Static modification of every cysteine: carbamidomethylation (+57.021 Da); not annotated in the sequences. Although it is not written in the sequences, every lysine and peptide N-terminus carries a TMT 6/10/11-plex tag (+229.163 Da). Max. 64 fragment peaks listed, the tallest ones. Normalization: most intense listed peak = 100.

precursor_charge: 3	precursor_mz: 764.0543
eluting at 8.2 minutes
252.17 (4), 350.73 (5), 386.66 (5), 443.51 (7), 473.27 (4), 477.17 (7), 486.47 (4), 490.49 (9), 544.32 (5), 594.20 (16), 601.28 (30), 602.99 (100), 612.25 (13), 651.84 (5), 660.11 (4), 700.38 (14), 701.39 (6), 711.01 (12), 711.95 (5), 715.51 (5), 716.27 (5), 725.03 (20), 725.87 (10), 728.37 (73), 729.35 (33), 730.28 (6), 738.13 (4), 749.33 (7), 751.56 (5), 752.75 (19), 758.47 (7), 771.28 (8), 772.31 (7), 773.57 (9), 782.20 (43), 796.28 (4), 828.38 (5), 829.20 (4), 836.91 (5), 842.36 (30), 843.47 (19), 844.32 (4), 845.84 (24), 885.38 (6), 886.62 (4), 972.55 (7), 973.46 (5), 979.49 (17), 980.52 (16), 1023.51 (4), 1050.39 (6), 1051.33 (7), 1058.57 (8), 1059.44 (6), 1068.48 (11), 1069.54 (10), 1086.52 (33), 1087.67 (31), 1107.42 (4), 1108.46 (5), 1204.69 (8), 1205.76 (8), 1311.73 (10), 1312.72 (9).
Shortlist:
- GAQDVAGGSNPGAHNPSANLAR, probability 99%
Chemical formula: C91[13C]4H153N32[15N]O33
Calculated monoisotopic mass: 2289.1413 Da
Intensity explained: 67%
Bonds covered: 13 of 21
Protein: Insulin receptor substrate 4 (IRS4, O14654)
Residues: 1177-1198
Protein's organism: Homo sapiens
Observed mass: 2289.141 Da
Annotation:
473.27  y4
490.49  y9++
544.32  y5
601.28  b4
602.99  y12++
612.25  b12-H2O++ or b12-NH3++
700.38  b5
701.39  b5 iso1
725.03  b14++
728.37  y7
729.35  y7 iso1
771.28  b6
782.20  b15++
828.38  b7
842.36  y8
843.47  y8 iso1
845.84  y18++
885.38  b8
972.55  b9
973.46  b9 iso1
979.49  y9
1058.57  b21++ or a10
1068.48  b10-H2O
1086.52  b10
1107.42  y11
1204.69  y12
1311.73  b13
1312.72  b13 iso1

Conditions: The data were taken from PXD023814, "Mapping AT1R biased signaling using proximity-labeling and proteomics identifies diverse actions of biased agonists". The sample analysed here came from Homo sapiens. Sample conditions: material: cells (streptavidin-enriched proximity-labeled proteins); genotype: doxycycline-inducible AT1R-APEX overexpression; extract: biotin-streptavidin enrichment; method: TMT multiplexed labeling, Orbitrap. Proteins were proteolysed with trypsin. The fragmentation method was CID. Fragment masses are of low resolution, good to about 0.5 m/z.